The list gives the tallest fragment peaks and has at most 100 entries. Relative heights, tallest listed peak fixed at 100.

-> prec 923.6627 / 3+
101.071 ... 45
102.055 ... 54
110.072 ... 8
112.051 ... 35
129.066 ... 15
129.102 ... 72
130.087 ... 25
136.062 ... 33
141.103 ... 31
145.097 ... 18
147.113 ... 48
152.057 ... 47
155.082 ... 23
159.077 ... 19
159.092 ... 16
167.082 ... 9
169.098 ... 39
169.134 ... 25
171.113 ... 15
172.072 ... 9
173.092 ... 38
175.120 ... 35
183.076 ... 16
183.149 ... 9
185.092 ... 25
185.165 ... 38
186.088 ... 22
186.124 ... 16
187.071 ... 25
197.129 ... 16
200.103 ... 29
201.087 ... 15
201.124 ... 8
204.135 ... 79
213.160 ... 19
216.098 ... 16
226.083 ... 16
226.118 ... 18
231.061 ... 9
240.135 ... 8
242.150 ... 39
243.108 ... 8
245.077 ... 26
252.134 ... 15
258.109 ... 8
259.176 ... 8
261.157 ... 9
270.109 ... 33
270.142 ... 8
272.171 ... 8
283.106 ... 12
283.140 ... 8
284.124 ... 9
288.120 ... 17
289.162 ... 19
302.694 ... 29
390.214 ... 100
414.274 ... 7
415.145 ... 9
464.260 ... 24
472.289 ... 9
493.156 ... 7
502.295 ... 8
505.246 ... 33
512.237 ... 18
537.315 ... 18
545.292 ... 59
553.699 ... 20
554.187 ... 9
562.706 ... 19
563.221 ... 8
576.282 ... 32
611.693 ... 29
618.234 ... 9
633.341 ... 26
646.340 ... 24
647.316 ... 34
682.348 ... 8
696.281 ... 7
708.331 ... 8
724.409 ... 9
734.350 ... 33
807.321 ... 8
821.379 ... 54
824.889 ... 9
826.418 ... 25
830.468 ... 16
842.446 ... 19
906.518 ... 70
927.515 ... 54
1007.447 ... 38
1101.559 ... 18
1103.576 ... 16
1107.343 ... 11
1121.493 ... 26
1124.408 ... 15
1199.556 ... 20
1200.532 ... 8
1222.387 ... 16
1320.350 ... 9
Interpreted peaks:
m/z 147.113: y1
m/z 204.135: y2
m/z 390.214: y3
m/z 505.246: y4
m/z 576.282: y5
m/z 647.316: y6
m/z 734.350: y7
m/z 821.379: y8
m/z 1007.447: y10
m/z 1121.493: y11
m/z 512.237: b5
m/z 1320.350: b11
m/z 129.102: y1-H2O
m/z 130.087: y1-NH3
m/z 186.124: y2-H2O
m/z 696.281: b7-H3PO4
m/z 1107.343: b10-H3PO4
m/z 1222.387: b11-H3PO4
m/z 183.149: a2
m/z 258.109: AAD internal
m/z 284.124: PGE internal
m/z 101.071: Imm-Q
m/z 102.055: Imm-E
m/z 159.092: Imm-W
Top candidate: LPGEDS[Phospho]DS[Phospho]EDDEAQNGESSAADWGK
Estimated probability: 98%
PTMs: phosphorylation on S6 and phosphorylation on S8
Chemical formula: C104H155N29O56P2
Error: +0.5 ppm
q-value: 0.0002
Protein: DUF1531-domain-containing protein (NCU03630, Q1K7Q4)
Measured neutral mass: 2767.966 Da

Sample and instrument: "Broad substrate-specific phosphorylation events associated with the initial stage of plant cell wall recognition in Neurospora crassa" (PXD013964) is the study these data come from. The material is from Neurospora crassa. Digestion was done with trypsin. Data acquired on Q Exactive.